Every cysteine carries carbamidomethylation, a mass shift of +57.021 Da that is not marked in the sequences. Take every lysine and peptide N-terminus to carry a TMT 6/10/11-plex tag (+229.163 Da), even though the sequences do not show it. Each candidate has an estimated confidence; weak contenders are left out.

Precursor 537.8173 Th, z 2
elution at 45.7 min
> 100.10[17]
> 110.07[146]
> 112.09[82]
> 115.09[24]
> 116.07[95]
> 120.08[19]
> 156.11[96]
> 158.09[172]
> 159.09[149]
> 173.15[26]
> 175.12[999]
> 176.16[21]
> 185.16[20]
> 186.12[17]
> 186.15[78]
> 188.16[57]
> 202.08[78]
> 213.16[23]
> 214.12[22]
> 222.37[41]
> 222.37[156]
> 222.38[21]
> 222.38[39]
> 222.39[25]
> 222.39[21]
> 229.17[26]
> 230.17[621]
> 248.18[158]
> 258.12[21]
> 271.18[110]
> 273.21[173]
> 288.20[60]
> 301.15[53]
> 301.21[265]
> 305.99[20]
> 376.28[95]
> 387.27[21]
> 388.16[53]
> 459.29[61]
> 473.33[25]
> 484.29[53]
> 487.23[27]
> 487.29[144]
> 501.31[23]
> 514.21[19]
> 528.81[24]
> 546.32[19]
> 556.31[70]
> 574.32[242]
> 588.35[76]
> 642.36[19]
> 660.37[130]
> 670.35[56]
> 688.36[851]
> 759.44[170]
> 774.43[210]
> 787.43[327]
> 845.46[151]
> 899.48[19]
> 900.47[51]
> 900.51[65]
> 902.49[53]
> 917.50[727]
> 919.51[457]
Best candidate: AWSNVLR, probability 99%
Elemental formula: C46[13C]4H80N13[15N]O12; Monoisotopic mass: 1073.6185 Da; Error: +1.5 ppm; Intensity explained: 67%; Backbone bonds with an ion: 6 of 6; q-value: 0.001; Precursor neutral mass: 1073.620 Da; Cleavage: one end was not made by the enzyme
Peak identities:
175.12 → y1
688.36 → b4
230.17 → whole tag
787.43 → b5
301.21 → b1
574.32 → b3
774.43 → y6
273.21 → a1
158.09 → y1-NH3
759.44 → a5
159.09 → imm. W
487.29 → b2
660.37 → a4
271.18 → y2-NH3
112.09 → imm. R-NH3
202.08 → internal SN
588.35 → y5
556.31 → b3-H2O
900.51 → b6
459.29 → a2
288.20 → y2
670.35 → b4-H2O
301.15 → internal SNV
388.16 → internal WSN
484.29 → y4-NH3
487.23 → internal WSNV
528.81 → p-H2O^2
501.31 → y4
213.16 → internal VL
214.12 → internal NV
387.27 → y3
185.16 → internal VL-CO
546.32 → a3
186.12 → internal NV-CO

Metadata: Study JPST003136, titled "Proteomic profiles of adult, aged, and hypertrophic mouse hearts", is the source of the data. Sample source (organism): Mus musculus. The sample: strain: C57BL/6J; material: heart left ventricle. Digestion was done with trypsin. MS2 spectra: HCD, acquired on Q Exactive.